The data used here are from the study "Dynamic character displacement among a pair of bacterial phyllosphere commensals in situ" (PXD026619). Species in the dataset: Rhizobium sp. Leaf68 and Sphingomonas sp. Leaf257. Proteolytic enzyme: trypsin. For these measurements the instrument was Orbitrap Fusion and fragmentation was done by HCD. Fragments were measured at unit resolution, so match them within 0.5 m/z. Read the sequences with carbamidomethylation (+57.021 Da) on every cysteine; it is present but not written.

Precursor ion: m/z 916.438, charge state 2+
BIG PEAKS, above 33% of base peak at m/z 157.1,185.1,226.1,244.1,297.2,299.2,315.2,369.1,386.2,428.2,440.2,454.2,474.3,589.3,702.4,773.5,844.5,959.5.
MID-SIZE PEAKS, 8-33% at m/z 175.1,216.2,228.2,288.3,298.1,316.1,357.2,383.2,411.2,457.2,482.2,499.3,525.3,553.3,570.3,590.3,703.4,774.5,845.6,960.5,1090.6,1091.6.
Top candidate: ALNEAAGDMDAALDWLR (99%)
Modified residues: none; Calculated mass: 1830.8570 Da; Intensity explained: 59%; Bond coverage: 14 of 16; Precursor neutral mass: 1830.861 Da; Order not shown by the fragments: A1-L2, G7-D8
Ion assignments: 175.1 (y1), 288.3 (y2), 474.3 (y3), 589.3 (y4), 702.4 (y5), 773.5 (y6), 844.5 (y7), 959.5 (y8), 1090.6 (y9), 185.1 (b2), 299.2 (b3), 428.2 (b4), 499.3 (b5), 570.3 (b6), 457.2 (y3-17), 411.2 (b4-17), 482.2 (b5-17), 553.3 (b6-17), 157.1 (a2), 590.3 (y4 isotope), 703.4 (y5 isotope), 774.5 (y6 isotope), 845.6 (y7 isotope), 960.5 (y8 isotope), 1091.6 (y9 isotope)